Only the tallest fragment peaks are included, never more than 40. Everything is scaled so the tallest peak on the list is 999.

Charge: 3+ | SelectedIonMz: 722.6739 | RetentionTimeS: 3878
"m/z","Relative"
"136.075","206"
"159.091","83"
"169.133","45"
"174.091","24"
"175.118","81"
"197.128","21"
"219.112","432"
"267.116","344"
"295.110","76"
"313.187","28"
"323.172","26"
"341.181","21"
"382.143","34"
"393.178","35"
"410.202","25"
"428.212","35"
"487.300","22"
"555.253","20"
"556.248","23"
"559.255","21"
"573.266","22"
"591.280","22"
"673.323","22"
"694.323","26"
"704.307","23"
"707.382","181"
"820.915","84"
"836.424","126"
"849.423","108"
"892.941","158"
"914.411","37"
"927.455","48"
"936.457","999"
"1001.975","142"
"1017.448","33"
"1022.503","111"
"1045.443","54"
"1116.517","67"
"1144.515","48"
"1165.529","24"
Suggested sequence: no confident match
Precursor neutral mass: 2165.000 Da

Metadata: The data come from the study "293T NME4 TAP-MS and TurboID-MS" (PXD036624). Origin (species): Homo sapiens. Sample conditions: strain: HEK293T; material: cells; treatment: bait: NME4. Proteolysis was carried out with trypsin. The instrument was Q Exactive HF, and the fragmentation method was HCD.